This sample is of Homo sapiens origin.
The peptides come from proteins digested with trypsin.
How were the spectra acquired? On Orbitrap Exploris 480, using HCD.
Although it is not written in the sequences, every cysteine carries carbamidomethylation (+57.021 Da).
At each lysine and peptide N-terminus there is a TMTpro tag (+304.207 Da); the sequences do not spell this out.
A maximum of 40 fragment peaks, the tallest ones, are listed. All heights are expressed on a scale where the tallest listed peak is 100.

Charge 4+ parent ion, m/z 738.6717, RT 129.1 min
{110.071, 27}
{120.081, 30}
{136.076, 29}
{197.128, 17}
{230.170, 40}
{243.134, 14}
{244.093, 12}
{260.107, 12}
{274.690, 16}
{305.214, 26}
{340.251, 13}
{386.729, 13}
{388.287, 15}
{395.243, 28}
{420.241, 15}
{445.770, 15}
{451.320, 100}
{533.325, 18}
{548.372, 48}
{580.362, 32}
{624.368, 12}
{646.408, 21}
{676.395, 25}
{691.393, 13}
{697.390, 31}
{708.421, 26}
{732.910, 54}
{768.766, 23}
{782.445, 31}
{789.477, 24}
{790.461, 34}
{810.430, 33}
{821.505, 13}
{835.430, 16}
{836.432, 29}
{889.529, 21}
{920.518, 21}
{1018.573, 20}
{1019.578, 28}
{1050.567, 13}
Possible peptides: {"RQGLETYLQAVILENEELPK": 0.90}
Modified residues: only the fixed ones
Molecular formula: C120[13C]14H221N29[15N]4O40
Theoretical neutral mass: 2950.6625 Da
Precursor error: -1.6 ppm
Matched intensity: 33%
Protein match: Sorting nexin-24 (SNX24, Q9Y343)
Neutral mass: 2950.658 Da
Order not shown by the fragments: R1-Q9, I12-L18
Fragment ions:
451.320  y1
732.910  b10^2+
548.372  y2
782.445  b11^2+
697.390  b9^2+
136.076  immonium Y
305.214  cleaved tag
274.690  y2^2+